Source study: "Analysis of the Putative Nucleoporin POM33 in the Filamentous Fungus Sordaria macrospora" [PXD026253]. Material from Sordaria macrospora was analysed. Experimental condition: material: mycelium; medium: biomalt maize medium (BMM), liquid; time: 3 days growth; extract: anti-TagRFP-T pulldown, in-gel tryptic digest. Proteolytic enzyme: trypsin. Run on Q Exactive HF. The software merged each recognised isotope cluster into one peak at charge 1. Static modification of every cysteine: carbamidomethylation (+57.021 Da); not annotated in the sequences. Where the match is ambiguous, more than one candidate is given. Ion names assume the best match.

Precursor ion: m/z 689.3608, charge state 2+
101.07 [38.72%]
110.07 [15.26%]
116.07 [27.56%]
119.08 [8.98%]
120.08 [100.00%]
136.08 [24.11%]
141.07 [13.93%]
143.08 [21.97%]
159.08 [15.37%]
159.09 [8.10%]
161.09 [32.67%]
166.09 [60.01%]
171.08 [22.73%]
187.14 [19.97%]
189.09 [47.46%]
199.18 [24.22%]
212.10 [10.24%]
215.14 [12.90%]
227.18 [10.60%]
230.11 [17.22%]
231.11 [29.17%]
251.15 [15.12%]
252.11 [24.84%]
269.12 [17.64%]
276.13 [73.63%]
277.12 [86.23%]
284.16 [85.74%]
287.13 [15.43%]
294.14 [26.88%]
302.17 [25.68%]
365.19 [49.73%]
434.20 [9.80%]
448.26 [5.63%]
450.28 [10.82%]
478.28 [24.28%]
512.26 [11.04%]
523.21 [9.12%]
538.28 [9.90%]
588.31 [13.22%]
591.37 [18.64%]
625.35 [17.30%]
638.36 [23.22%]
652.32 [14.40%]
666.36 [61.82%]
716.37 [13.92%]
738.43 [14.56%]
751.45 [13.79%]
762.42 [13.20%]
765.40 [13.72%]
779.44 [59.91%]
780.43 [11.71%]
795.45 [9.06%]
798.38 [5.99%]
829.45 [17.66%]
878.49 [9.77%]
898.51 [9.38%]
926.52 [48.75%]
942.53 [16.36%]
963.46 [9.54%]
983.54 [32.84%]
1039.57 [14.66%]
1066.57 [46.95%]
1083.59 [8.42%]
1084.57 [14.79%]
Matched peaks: y(1) +F 166.09; y(2) +Q 294.14; y(8) 963.46; b(2) +ST 189.09; b(3) +L 302.17; b(6) +LNH 666.36; b(7) +L 779.44; b(8) +F 926.52; b(9) +G 983.54; b(10) +T 1084.57; y(2)-18 276.13; y(2)-17 277.12; y(4)-18 434.20; b(2)-18 171.08; b(3)-18 284.16; b(5)-17 512.26; b(7)-17 762.42; b(10)-18 1066.57; a(2) 161.09; a(6) 638.36; a(7) 751.45; a(8) 898.51; int(GT-18) 141.07; int(GT) 159.08; int(TL-28) 187.14; int(LL-28) 199.18; int(TQ-18) 212.10; int(TL) 215.14; int(LL) 227.18; int(TQ) 230.11; int(HL) 251.15; int(NH) 252.11; int(GTQ-18) 269.12; int(GTQ) 287.13; int(LNH) 365.19; int(LLNH) 478.28; imm(Q) 101.07; imm(H) 110.07; imm(F) 120.08
First choice: STLLNHLFGTQF
Estimated confidence: 99%
Close rivals: none
PTMs: none
Theoretical neutral mass: 1376.7089 Da
Error: -1.3 ppm
Matched intensity: 78%
Bond coverage: 9 of 11
Source protein: GB1/RHD3-type G domain-containing protein (SEY1, A0A8S8ZF01)
Organism: Sordaria macrospora
Precursor neutral mass: 1376.707 Da
Cleavage: one end was not made by the enzyme
Stretches of unproven order: S1-T2, N5-H6